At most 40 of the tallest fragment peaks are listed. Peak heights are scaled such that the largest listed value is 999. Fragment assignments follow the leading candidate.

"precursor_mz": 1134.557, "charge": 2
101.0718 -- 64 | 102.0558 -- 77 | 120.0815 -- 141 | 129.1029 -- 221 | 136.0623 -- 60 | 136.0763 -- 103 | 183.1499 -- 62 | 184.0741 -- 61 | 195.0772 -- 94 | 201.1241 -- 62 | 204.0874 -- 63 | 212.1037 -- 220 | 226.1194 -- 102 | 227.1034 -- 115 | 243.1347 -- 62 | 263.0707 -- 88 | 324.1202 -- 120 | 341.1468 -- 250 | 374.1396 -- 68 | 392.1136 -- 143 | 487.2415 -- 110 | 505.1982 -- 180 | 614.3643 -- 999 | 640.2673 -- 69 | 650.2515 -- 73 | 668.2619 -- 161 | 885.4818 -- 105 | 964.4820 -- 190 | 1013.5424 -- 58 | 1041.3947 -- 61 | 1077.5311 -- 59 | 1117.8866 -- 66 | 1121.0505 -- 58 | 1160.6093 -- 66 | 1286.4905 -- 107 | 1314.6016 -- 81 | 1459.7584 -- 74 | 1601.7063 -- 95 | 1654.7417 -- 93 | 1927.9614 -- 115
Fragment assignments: 614.3643 y6 | 885.4818 y9 +GVD | 1013.5424 y10 +Q | 1160.6093 y11 +F | 1459.7584 y14 +GEL | 1927.9614 y18 | 964.4820 y18^2 | 1077.5311 y20^2 +PE | 212.1037 b2 +NP | 341.1468 b3 +E | 1654.7417 b15 | 195.0772 b2-17 | 324.1202 b3-17 | 226.1194 int. PQ | 227.1034 int. PE | 243.1347 int. EL | 101.0718 imm(Q) | 102.0558 imm(E) | 120.0815 imm(F)
Assignment: NPEPQDQGELFQGVDPRALAS, very likely, 90%
Chemical formula: C97H150N28O35 | Theoretical neutral mass: 2267.0818 Da | Matched intensity: 60% | Bond coverage: 8 of 20 | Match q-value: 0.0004 | Organism: Mus musculus | Residues the ladder does not order: P4-Q7, G8-L10, G13-D15, P16-S21

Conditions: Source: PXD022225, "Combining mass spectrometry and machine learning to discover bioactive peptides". Origin (species): Mus musculus. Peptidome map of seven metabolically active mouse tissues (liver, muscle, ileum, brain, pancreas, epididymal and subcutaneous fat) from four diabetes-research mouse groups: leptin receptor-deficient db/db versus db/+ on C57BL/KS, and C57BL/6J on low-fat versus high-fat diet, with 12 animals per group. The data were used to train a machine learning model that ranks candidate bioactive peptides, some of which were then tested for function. These are peptides measured without any protease digest. Fragmented using HCD.